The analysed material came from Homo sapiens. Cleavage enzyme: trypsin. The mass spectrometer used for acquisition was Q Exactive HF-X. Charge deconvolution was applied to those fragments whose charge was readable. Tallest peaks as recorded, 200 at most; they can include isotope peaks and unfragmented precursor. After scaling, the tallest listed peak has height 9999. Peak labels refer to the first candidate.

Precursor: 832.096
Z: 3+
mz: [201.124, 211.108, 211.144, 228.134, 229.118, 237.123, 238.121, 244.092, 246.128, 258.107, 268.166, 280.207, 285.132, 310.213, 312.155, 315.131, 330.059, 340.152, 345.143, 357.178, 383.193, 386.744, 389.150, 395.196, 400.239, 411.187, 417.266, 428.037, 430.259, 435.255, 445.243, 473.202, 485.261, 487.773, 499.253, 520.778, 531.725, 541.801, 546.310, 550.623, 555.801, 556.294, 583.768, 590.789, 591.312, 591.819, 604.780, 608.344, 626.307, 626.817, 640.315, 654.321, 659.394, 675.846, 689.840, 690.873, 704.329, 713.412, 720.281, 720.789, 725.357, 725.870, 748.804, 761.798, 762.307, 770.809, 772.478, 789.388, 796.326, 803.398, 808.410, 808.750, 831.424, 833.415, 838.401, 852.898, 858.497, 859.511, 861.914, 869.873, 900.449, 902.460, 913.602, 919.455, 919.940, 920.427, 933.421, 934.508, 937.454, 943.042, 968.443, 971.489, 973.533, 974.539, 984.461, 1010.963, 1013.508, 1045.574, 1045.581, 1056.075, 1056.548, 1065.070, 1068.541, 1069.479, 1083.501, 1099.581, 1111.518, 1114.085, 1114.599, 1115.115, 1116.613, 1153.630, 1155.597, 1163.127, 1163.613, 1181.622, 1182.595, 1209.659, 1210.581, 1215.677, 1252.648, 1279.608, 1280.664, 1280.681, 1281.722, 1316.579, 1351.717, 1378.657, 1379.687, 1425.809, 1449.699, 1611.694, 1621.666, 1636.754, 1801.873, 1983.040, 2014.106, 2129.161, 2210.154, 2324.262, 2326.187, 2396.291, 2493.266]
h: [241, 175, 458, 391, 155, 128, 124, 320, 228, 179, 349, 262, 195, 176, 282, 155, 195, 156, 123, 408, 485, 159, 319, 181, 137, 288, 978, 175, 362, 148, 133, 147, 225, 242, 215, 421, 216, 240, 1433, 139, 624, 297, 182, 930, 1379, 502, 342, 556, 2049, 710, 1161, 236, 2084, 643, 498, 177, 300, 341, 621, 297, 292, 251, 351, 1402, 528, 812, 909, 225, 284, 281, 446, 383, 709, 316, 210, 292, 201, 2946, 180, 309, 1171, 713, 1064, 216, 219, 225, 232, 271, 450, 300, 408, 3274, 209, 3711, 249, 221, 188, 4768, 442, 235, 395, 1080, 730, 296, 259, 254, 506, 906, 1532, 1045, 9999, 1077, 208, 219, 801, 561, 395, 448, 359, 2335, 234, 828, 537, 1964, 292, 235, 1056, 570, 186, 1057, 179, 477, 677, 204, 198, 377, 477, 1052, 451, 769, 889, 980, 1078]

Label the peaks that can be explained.
  201.124 int. SL
  211.144 int. PL
  258.107 int. AAD
  268.166 b3
  280.207 y2
  310.213 int. PLV
  312.155 int. PVD
  345.143 int. AADS
  357.178 int. VAAD
  383.193 b4
  386.744 y6++
  395.196 b7++
  400.239 y3-NH3
  417.266 y3
  430.259 y7++
  487.773 y8++
  546.310 y4
  583.768 b10++
  591.312 b11-H3PO4++
  591.819 b11-H3PO4++ 13C
  608.344 y11++
  659.394 y5
  689.840 b12++
  713.412 y13++
  725.357 b13++
  772.478 y6
  789.388 b7
  852.898 b16-H2O++
  859.511 y7
  861.914 b16++
  902.460 b8
  934.508 y16++
  943.042 y17-H3PO4++
  971.489 b9-H3PO4
  974.539 y8
  1045.574 y9
  1056.548 y18++
  1065.070 y19-H3PO4++
  1068.541 b10-H3PO4
  1069.479 b9
  1099.581 y10-NH3
  1114.599 y20-H3PO4++
  1116.613 y10
  1163.127 y21-H3PO4++
  1181.622 b11-H3PO4
  1215.677 y11
  1279.608 b11
  1280.681 b12-H3PO4
  1351.717 b13-H3PO4
  1378.657 b12
  1425.809 y13
  1449.699 b13
  1983.040 y17
  2014.106 y18-H3PO4
  2129.161 y19-H3PO4
  2326.187 y20

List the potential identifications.
APVDEDR[Label:13C(6)]LS[Phospho]PLVAADSLLEHVR[Label:13C(6)] 0.99

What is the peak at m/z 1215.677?
m/z 1215.677 is identified as y11, representing the last 11 residues (VAADSLLEHVR), charge 1+.